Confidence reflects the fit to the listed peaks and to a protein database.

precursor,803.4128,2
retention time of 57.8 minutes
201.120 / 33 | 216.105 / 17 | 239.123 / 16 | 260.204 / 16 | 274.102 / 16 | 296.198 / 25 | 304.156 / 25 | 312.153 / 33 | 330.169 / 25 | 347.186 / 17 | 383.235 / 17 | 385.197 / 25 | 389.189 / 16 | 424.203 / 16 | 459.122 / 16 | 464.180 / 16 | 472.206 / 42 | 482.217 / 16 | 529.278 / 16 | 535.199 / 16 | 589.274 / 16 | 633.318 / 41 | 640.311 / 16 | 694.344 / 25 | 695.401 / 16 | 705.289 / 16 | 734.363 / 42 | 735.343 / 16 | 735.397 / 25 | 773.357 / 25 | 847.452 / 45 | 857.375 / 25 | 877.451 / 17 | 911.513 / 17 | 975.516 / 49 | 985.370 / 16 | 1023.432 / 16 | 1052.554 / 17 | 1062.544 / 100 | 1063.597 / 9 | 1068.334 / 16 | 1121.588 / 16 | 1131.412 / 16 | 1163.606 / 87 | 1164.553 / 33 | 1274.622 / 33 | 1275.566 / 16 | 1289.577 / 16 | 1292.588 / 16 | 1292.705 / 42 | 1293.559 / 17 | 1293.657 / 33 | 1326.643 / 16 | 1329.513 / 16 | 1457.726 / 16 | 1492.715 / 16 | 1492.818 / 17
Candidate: ISIETSQLTSLEER [90%]
Modified residues: none
Elemental formula: C67H116N18O27
Monoisotopic mass: 1604.8257 Da
Explained intensity: 36%
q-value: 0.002
Marked peaks: 1062.544 = y(9) | 1163.606 = y(10) | 975.516 = y(8) | 847.452 = y(7) | 734.363 = y(6) | 633.318 = y(5) | 201.120 = b(2) | 1274.622 = y(11)-18 | 296.198 = b(3)-18 | 694.344 = y(12)-18^2+ | 304.156 = y(2)

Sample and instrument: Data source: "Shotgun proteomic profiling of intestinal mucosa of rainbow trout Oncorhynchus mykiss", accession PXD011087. Sample organism: Oncorhynchus mykiss. Conditions of this sample: material: posterior intestinal mucosa; treatment: Yersinia ruckeri biotype 2 (A7959-11) bath exposure; time: 3 days post exposure; extract: FASP tryptic digest. Proteins were digested with trypsin. MS/MS acquired on TripleTOF 5600.